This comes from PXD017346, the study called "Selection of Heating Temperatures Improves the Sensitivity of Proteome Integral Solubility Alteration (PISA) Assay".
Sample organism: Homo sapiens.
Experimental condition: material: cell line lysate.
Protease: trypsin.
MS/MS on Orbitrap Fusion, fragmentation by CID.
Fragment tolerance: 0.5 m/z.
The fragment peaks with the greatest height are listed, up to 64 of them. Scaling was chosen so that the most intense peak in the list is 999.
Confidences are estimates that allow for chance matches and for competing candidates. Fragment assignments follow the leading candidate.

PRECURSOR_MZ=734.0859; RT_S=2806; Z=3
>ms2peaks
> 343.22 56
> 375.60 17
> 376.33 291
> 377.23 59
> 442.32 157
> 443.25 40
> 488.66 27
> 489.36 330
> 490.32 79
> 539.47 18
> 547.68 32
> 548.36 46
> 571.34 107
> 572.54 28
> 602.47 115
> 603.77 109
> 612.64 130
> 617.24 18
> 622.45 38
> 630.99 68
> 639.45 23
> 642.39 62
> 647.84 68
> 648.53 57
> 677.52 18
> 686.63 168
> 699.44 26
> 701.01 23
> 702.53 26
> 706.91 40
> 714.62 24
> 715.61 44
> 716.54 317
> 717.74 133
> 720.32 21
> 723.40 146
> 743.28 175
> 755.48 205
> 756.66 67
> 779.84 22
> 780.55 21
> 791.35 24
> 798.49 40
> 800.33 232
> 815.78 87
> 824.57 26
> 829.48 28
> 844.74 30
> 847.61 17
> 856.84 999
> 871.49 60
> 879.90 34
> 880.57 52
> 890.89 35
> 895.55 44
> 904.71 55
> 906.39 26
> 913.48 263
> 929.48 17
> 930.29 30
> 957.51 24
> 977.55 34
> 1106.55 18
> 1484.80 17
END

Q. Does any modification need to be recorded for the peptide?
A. Yes, a TMT 6/10/11-plex tag on the N-terminus, trioxidation on C6 and a TMT 6/10/11-plex tag on K15.

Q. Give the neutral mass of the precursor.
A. With 1.00728 as the proton mass, (m/z − 1.00728) × 3 = 2199.236 Da.

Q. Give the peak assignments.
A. 376.33 [y1], 489.36 [y2], 602.47 [y3], 716.54 [y4], 829.48 [y5], 957.51 [y6], 612.64 [y8 2+], 647.84 [y9 2+], 723.40 [y10 2+], 779.84 [y11 2+], 815.78 [y12 2+], 879.90 [y13 2+], 343.22 [b1], 442.32 [b2], 571.34 [b3], 642.39 [b4], 755.48 [b5], 906.39 [b6], 977.55 [b7], 1106.55 [b8], 622.45 [b9 2+], 686.63 [b10 2+], 1484.80 [b11], 743.28 [b11 2+], 800.33 [b12 2+], 856.84 [b13 2+], 913.48 [b14 2+], 699.44 [y4-NH3], 603.77 [y8-NH3 2+ or y8-H2O 2+], 377.23 [y1 iso1], 443.25 [b2 iso1], 490.32 [y2 iso1], 572.54 [b3 iso1], 717.74 [y4 iso1], 756.66 [b5 iso1]

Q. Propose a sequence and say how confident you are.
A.
  [+229.1629]-LVEALC[+47.9847]AEHQINLIK[+229.1629], 0.90

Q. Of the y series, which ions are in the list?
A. y1, y2, y3, y4, y5, y6, y8, y9, y10, y11, y12 and y13.

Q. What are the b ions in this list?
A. b1, b2, b3, b4, b5, b6, b7, b8, b9, b10, b11, b12, b13 and b14.

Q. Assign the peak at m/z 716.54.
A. Identity of m/z 716.54: y4 - the last 4 residues (NLIK), charge 1+.

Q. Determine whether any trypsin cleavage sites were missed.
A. None present.